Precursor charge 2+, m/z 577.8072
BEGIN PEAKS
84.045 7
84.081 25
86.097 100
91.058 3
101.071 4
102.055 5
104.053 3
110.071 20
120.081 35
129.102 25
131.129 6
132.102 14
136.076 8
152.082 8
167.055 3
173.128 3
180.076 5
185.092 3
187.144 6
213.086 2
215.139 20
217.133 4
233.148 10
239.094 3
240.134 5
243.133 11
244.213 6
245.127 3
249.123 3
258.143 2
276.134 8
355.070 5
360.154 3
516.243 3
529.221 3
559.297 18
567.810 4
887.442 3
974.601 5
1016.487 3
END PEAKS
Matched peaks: imm(E-H2O) at 84.045 | imm(K-NH3) at 84.081 | imm(L/I) at 86.097 | imm(Q) at 101.071 | imm(E) at 102.055 | imm(F) at 120.081 | y1 at 132.102 | a2 at 215.139 | y2 at 233.148 | internal-EK-H2O at 240.134 | b2 at 243.133 | internal-FT at 249.123 | internal-EK at 258.143 | internal-FQ at 276.134
Candidates, best first:
- IEEKFQFTL, 0.90
Modified residues: none | Precursor mass error: -1.8 ppm | Bonds covered: 3 of 8 | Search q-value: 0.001 | Protein's organism: Homo sapiens | Measured neutral mass: 1153.600 Da | Residues the ladder does not order: I1-E2, E3-F7

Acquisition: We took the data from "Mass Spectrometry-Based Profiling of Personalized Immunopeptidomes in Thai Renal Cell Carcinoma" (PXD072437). Material from Homo sapiens was analysed. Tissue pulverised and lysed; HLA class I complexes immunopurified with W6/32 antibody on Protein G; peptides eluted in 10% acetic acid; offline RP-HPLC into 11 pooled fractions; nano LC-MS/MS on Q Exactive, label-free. Recorded for this sample: material: kidney tumour tissue; clinical group: renal cell carcinoma; extract: HLA class I immunopeptides (W6/32 immunoprecipitation); fraction: 7. No protease digestion was performed before the peptides were measured. Instrument | Q Exactive HF.